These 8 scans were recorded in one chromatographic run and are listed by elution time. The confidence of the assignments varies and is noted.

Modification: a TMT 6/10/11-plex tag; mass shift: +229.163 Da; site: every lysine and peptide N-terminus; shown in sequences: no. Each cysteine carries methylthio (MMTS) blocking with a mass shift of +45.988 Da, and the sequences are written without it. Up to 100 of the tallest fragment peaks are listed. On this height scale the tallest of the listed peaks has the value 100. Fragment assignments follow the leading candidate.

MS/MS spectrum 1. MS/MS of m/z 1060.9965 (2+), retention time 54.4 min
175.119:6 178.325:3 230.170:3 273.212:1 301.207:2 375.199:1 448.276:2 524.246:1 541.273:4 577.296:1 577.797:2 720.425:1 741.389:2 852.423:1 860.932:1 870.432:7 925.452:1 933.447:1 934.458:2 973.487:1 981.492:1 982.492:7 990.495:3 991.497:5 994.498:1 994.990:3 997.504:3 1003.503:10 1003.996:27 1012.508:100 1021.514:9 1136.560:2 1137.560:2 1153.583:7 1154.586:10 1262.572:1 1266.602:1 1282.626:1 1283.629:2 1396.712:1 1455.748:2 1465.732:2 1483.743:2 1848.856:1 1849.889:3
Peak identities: 175.119 (y1), 375.199 (y3), 301.207 (b1), 448.276 (b2), 1153.583 (b8), 577.296 (b8^2+), 1282.626 (b9), 541.273 (y5-98), 741.389 (y7-98), 870.432 (y8-98), 1136.560 (b8-17), 273.212 (a1), 230.170 (whole tag), 577.797 (b8^2+ isotope), 1137.560 (b8-17 isotope), 1154.586 (b8 isotope)
Best match: AFTGREFDELSPS(ph)AQ(deam)R - leaning

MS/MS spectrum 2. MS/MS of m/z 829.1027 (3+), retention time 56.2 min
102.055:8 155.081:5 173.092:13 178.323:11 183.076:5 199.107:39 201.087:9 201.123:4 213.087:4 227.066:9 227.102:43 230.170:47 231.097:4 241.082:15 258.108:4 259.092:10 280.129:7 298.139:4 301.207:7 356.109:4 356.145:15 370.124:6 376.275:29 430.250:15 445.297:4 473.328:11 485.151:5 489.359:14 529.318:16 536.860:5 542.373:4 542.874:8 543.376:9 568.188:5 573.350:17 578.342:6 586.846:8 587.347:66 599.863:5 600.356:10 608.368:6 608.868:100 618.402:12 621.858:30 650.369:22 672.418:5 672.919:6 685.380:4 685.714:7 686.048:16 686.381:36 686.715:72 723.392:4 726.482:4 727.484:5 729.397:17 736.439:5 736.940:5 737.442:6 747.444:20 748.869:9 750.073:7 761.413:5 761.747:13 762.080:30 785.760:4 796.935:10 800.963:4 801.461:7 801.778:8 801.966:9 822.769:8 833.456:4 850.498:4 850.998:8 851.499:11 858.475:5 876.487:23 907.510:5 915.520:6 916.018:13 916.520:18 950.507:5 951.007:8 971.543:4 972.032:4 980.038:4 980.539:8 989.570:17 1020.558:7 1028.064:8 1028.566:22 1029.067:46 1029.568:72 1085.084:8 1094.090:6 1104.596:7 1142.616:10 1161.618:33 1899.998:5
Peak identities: 376.275 (y1), 489.359 (y2), 618.402 (y3), 747.444 (y4), 876.487 (y5), 989.570 (y6), 1104.596 (y7), 1161.618 (y8), 301.207 (b1), 430.250 (b2), 529.318 (b3), 600.356 (b4), 729.397 (b5), 587.347 (b7^2+), 858.475 (y5-18), 578.342 (b7-18^2+), 822.769 (p-17^3+), 102.055 (Imm-E), 230.170 (whole tag)
Best match: AEVAESKCGDLEEELK at M+2 - confident

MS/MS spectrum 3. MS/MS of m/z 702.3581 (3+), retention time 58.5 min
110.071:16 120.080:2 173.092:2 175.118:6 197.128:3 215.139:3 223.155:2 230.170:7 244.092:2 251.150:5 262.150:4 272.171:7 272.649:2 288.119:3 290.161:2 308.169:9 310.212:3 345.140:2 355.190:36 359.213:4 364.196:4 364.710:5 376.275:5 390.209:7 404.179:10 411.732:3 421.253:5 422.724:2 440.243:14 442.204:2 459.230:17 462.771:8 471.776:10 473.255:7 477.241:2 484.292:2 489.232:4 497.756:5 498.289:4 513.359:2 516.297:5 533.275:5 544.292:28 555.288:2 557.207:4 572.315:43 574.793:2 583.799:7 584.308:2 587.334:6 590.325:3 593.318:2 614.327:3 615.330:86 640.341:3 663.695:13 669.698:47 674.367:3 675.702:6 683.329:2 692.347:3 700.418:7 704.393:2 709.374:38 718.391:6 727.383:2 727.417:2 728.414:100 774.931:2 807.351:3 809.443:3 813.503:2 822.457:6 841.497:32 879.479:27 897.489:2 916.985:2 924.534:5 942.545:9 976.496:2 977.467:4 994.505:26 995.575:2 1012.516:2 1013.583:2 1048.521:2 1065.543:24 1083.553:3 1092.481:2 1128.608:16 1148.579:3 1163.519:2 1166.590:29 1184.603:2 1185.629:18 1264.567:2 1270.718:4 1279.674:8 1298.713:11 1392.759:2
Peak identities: 175.118 (y1), 262.150 (y2), 390.209 (y3), 557.207 (y4), 807.351 (y6), 404.179 (y6^2+), 489.232 (y8^2+), 1092.481 (y9), 1163.519 (y10), 1264.567 (y11), 359.213 (b1), 473.255 (b2), 544.292 (b3), 615.330 (b4), 728.414 (b5), 841.497 (b6), 942.545 (b7), 1013.583 (b8), 1128.608 (b9), 1185.629 (b10), 1298.713 (b11), 718.391 (b12^2+), 774.931 (b13^2+), 459.230 (y4-98), 572.315 (y5-98), 709.374 (y6-98), 355.190 (y6-98^2+), 822.457 (y7-98), 411.732 (y7-98^2+), 879.479 (y8-98), 440.243 (y8-98^2+), 994.505 (y9-98), 497.756 (y9-98^2+), 1065.543 (y10-98), 533.275 (y10-98^2+), 1166.590 (y11-98), 583.799 (y11-98^2+), 1279.674 (y12-98), 640.341 (y12-98^2+), 1392.759 (y13-98), 924.534 (b7-18), 995.575 (b8-18), 809.443 (b14-98^2+), 916.985 (b16-98^2+), 516.297 (a3), 587.334 (a4), 700.418 (a5), 813.503 (a6), 1270.718 (a11), 669.698 (p-98^3+), 173.092 (int TA), 197.128 (int LT-18), 215.139 (int LT), 223.155 (int LH-28), 244.092 (int AN(deam)G), 251.150 (int LH), 288.119 (int TAN(deam)), 308.169 (int GLH), 345.140 (int TAN(deam)G), 421.253 (int GLHL), 110.071 (Imm-H), 230.170 (whole tag)
Best match: ENAALLTAN(deam)GLHLS(ph)QSR - fairly confident

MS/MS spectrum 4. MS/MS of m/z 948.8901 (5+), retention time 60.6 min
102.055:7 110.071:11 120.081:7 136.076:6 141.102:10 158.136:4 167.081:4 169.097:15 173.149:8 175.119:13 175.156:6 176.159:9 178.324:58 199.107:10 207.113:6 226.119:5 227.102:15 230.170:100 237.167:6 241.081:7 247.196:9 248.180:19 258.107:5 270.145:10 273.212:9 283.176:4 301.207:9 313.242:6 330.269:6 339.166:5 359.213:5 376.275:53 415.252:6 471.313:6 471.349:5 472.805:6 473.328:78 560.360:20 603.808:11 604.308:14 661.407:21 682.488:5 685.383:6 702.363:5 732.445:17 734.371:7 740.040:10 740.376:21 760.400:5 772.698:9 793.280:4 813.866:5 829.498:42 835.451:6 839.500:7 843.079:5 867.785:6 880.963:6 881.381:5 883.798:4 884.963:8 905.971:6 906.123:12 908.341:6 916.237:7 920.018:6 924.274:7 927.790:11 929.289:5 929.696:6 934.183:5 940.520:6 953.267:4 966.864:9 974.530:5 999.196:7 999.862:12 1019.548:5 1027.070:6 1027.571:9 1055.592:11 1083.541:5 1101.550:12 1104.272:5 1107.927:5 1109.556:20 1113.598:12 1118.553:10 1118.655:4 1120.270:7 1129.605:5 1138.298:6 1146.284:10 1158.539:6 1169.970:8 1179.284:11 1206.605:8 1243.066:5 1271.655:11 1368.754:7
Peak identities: 376.275 (y1), 473.328 (y2), 237.167 (y2^2+), 560.360 (y3), 661.407 (y4), 732.445 (y5), 829.498 (y6), 415.252 (y6^2+), 1055.592 (y8), 301.207 (b1), 1158.539 (b19^2+), 772.698 (b19^3+), 1206.605 (b9-98), 603.808 (b9-98^2+), 1109.556 (b19-98^2+), 273.212 (a1), 270.145 (int PAT), 102.055 (Imm-E), 110.071 (Imm-H), 230.170 (whole tag), 604.308 (b9-98^2+ isotope)
Best match: APSHRPCLS(ph)PTRPTLGSSDPLIKPSSPAVCPEPATSPK at M+2 - leaning; APS(ph)HRPCLSPTRPTLGSSDPLIKPSSPAVCPEPATSPK at M+2 - doubtful
The doubt is over which residue is modified.

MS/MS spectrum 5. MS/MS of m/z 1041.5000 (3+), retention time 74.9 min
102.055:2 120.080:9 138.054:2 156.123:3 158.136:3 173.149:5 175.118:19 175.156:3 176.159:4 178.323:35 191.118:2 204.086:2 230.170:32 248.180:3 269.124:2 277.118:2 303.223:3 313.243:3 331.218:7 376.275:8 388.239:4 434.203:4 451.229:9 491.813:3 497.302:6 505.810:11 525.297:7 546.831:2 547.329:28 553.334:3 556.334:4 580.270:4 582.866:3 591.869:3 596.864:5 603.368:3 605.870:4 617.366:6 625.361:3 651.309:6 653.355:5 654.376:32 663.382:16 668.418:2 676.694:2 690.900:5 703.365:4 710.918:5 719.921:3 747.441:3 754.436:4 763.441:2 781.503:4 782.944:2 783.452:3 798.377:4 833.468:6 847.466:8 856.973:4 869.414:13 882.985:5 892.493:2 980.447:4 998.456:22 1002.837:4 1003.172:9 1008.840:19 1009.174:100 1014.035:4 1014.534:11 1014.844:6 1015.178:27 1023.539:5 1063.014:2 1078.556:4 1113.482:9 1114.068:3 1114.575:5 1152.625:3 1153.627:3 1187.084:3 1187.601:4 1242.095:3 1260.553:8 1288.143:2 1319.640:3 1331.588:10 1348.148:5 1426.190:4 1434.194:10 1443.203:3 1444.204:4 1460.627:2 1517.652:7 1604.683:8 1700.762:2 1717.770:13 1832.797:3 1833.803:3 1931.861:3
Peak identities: 175.118 (y1), 451.229 (y3), 580.270 (y4), 651.309 (y5), 798.377 (y6), 869.414 (y7), 998.456 (y8), 1113.482 (y9), 1260.553 (y10), 1331.588 (y11), 331.218 (b1), 388.239 (b2), 525.297 (b3), 653.355 (b4), 505.810 (b5^2+), 556.334 (b6^2+), 605.870 (b7^2+), 663.382 (b8^2+), 719.921 (b9^2+), 434.203 (y3-17), 980.447 (y8-18), 547.329 (b6-18^2+), 596.864 (b7-18^2+), 654.376 (b8-18^2+), 710.918 (b9-18^2+), 754.436 (b10-98^2+), 782.944 (b11-98^2+), 303.223 (a1), 497.302 (a3), 625.361 (a4), 102.055 (Imm-E), 120.080 (Imm-F), 230.170 (whole tag), 783.452 (b11-98^2+ isotope)
Best match: TGHQKTVDLS(ph)GQAFDEAFAEFQ(deam)R at M+1 - fairly confident

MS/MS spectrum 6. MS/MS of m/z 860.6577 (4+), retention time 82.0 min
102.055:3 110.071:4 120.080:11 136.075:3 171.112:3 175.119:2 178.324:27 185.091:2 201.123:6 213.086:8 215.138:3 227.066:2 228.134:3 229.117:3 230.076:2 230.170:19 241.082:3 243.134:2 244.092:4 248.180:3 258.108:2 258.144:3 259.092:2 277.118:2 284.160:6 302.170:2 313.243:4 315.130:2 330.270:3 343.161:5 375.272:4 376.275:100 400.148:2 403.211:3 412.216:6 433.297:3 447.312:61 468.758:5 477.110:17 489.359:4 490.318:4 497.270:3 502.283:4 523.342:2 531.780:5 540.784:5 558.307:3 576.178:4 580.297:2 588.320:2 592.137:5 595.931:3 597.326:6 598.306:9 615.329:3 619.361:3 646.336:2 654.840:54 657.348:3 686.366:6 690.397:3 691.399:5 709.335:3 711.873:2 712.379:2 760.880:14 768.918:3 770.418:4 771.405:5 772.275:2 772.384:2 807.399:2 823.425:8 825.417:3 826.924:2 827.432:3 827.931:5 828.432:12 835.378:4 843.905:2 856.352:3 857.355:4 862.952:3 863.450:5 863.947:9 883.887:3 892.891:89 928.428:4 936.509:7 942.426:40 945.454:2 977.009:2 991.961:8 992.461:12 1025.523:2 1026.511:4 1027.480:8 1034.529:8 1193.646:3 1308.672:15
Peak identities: 376.275 (y1), 447.312 (y2), 827.432 (y13^2+), 502.283 (b3), 686.366 (b5), 823.425 (b6), 412.216 (b6^2+), 936.509 (b7), 468.758 (b7^2+), 497.270 (b8^2+), 540.784 (b9^2+), 1193.646 (b10), 597.326 (b10^2+), 1308.672 (b11), 654.840 (b11^2+), 760.880 (b13^2+), 835.378 (b14^2+), 892.891 (b15^2+), 942.426 (b16^2+), 991.961 (b17^2+), 1027.480 (b18^2+), 403.211 (b6-18^2+), 531.780 (b9-18^2+), 588.320 (b10-18^2+), 883.887 (b15-18^2+), 171.112 (int IG), 185.091 (int PS), 201.123 (int SI), 213.086 (int DP), 228.134 (int VQ), 229.117 (int ID), 244.092 (int QD), 258.144 (int IGS), 277.118 (int FE), 315.130 (int QDA), 343.161 (int VQD), 477.110 (int DPN(deam)C), 576.178 (int PN(deam)CDV), 102.055 (Imm-E), 110.071 (Imm-H), 120.080 (Imm-F), 230.170 (whole tag), 827.931 (y13^2+ isotope), 828.432 (y13^2+ 2nd isotope), 992.461 (b17^2+ isotope)
Best match: TGNPSHIGSIDPN(deam)CDVVAVVQDAFECAK at M+2 - fairly confident

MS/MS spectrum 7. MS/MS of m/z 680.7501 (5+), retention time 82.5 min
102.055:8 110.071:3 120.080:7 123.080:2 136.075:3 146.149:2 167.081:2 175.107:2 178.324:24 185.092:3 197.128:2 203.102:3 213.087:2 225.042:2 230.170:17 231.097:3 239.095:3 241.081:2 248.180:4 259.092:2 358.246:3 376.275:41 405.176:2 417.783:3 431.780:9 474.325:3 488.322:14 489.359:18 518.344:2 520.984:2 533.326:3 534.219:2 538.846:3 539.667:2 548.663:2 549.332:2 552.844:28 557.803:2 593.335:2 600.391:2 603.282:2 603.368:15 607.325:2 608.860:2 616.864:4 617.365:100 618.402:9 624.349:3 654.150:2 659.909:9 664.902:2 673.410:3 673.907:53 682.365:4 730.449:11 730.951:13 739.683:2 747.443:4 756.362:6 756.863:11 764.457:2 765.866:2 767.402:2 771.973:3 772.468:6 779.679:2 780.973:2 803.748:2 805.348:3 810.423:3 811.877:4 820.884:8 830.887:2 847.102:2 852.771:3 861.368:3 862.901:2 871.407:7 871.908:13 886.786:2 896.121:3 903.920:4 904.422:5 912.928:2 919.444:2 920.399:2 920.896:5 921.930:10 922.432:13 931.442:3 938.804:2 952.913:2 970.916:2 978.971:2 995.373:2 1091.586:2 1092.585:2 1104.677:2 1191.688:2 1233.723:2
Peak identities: 376.275 (y1), 489.359 (y2), 618.402 (y3), 747.443 (y4), 805.348 (y10^2+), 920.399 (y12^2+), 970.916 (y13^2+), 358.246 (b2^2+), 431.780 (b3^2+), 488.322 (b4^2+), 1104.677 (b5), 552.844 (b5^2+), 1233.723 (b6), 617.365 (b6^2+), 673.907 (b7^2+), 730.449 (b8^2+), 780.973 (b9^2+), 600.391 (y3-18), 1091.586 (y7-98), 624.349 (y8-98^2+), 756.362 (y10-98^2+), 820.884 (y11-98^2+), 871.407 (y12-98^2+), 921.930 (y13-98^2+), 664.902 (b7-18^2+), 771.973 (b9-18^2+), 175.107 (int TT-28), 185.092 (int TT-18), 203.102 (int TT), 213.087 (int TQ(deam)-18), 231.097 (int TQ(deam)), 241.081 (int EE-18), 259.092 (int EE), 102.055 (Imm-E), 120.080 (Imm-F), 230.170 (whole tag), 730.951 (b8^2+ isotope), 756.863 (y10-98^2+ isotope), 772.468 (b9-18^2+ isotope), 871.908 (y12-98^2+ isotope), 920.896 (y12^2+ isotope), 922.432 (y13-98^2+ isotope), 1092.585 (y7-98 isotope)
Best match: KQFLEELLTTQ(deam)CDRFS(ph)QEEIK - fairly confident

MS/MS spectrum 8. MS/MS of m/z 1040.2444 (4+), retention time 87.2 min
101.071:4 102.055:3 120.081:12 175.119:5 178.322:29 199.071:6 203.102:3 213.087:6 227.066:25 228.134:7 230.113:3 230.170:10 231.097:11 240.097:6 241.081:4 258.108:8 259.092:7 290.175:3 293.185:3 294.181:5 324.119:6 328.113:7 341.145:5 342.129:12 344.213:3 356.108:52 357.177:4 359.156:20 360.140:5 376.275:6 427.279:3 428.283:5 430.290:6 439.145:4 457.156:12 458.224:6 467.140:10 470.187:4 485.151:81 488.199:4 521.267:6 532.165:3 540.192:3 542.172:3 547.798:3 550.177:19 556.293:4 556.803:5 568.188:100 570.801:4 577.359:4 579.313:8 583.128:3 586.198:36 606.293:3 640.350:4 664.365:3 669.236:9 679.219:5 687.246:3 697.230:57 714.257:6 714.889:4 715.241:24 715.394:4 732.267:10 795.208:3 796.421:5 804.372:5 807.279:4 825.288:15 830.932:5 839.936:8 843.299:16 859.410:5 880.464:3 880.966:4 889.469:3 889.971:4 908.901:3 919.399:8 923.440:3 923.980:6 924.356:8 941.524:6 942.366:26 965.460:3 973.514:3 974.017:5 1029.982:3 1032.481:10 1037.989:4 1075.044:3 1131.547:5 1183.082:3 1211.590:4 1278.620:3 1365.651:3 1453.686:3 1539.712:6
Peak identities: 175.119 (y1), 804.372 (y6), 919.399 (y7), 1032.481 (y8), 1131.547 (y9), 1278.620 (y10), 1365.651 (y11), 1539.712 (y13), 344.213 (b1), 556.293 (b3), 579.313 (b6^2+), 664.365 (b8^2+), 714.889 (b9^2+), 796.421 (b10^2+), 839.936 (b11^2+), 889.469 (b12^2+), 570.801 (b6-17^2+), 830.932 (b11-18^2+), 880.464 (b12-18^2+), 880.966 (b12-17^2+), 923.980 (b13-98^2+), 973.514 (b14-98^2+), 102.055 (Imm-E), 120.081 (Imm-F), 230.170 (whole tag), 715.394 (b9^2+ isotope), 889.971 (b12^2+ isotope), 974.017 (b14-98^2+ isotope)
Best match: NPDKEDLGTYSVS(ph)VSDTDGVSSSFVLDEEELER at M+1 - doubtful; NPDKEDIGTYSVS(ph)VSDTDGVSSSFVLDEEELER at M+1 - doubtful; NPDKEDLGTYS(ph)VSVSDTDGVSSSFVLDEEELER at M+1 - doubtful

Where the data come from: The analysed material came from Mus musculus. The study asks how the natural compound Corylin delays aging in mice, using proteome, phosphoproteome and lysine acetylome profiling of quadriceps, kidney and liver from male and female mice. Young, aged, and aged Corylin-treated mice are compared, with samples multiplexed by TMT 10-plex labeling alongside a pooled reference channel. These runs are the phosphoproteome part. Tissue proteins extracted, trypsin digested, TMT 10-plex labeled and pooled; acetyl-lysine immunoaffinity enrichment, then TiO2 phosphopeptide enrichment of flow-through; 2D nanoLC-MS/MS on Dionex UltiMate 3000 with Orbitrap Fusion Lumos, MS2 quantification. Recorded for this sample: strain: C57BL/6J; material: quadriceps muscle; extract: TiO2 phosphopeptide enrichment (acetyl-lysine flow-through); sex: female; mixed groups: young, aged, aged + Corylin, pooled reference. Proteins were subjected to digestion with trypsin. Mass spectrometer used: Orbitrap Fusion Lumos.